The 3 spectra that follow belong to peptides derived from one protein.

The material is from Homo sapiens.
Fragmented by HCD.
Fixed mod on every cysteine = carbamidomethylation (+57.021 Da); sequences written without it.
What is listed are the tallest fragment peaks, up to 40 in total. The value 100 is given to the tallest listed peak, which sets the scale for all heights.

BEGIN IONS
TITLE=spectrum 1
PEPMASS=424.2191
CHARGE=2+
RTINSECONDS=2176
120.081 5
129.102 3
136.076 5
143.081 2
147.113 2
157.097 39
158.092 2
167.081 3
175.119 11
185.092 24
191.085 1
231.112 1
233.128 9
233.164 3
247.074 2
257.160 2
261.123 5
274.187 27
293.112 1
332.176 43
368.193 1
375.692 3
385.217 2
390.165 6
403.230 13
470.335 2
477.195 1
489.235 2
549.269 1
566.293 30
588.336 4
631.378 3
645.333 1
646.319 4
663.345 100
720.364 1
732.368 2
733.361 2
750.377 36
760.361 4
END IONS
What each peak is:
y1	175.119
y2	274.187
y3	403.230
y4	566.293
y5	663.345
y5^2+	332.176
y6	750.377
y6^2+	375.692
b2	185.092
y1-NH3	158.092
y2-NH3	257.160
y3-H2O	385.217
y4-NH3	549.269
y5-H2O	645.333
y5-NH3	646.319
y6-H2O	732.368
b2-H2O	167.081
a2	157.097
internal PY-CO	233.128
internal PY	261.123
internal YE	293.112
internal PYE	390.165
internal SPYE	477.195
internal PYEV	489.235
Y immonium	136.076
Top hit: PSPYEVR (confidence 0.99)

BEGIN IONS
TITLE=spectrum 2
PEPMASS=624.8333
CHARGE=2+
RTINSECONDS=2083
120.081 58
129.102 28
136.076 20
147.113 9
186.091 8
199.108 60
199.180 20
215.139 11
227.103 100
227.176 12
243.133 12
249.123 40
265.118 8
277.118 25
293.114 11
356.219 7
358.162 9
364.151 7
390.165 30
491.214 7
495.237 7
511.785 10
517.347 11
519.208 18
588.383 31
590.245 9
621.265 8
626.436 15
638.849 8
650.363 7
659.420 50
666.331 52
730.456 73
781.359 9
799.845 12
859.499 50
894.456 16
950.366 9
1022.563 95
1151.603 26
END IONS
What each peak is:
y1	147.113
y4	517.347
y5	588.383
y6	659.420
y7	730.456
y8	859.499
y9	1022.563
y9^2+	511.785
y10	1151.603
b2	227.103
b3	390.165
b4	519.208
b5	590.245
b9^2+	495.237
y1-H2O	129.102
a2	199.108
a4	491.214
internal EY-CO	265.118
internal EY	293.114
internal YEA	364.151
Y immonium	136.076
Top hit: PEYEAAATRLK (confidence 0.99)

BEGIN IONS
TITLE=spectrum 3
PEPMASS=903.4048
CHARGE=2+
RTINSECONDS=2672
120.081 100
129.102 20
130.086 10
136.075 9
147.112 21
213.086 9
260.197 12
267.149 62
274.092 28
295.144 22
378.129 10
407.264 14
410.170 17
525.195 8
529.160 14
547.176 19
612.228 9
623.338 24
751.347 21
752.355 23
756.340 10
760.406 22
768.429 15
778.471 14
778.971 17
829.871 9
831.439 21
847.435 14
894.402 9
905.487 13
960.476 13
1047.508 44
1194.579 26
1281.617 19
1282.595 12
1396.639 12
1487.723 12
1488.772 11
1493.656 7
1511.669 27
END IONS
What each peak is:
y1	147.112
y2	260.197
y3	407.264
y5	623.338
y6	760.406
y7	831.439
y8	960.476
y9	1047.508
y10	1194.579
y11	1281.617
y12	1396.639
y13	1511.669
y13^2+	756.340
y14^2+	829.871
b2	295.144
b3	410.170
b4	525.195
b5	612.228
y1-H2O	129.102
y1-NH3	130.086
y13-H2O	1493.656
a2	267.149
p-H2O^2+	894.402
internal FDD	378.129
F immonium	120.081
Top hit: FFDDSFSEAHSEFLK (confidence 0.99)

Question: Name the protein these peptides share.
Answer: Protein disulfide-isomerase A3 (PDIA3, P30101).

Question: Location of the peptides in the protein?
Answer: PEYEAAATRLK (65-75), FFDDSFSEAHSEFLK (159-173), PSPYEVR (442-448).

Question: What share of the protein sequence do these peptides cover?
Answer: Together they cover 33 out of 505 residues (7%).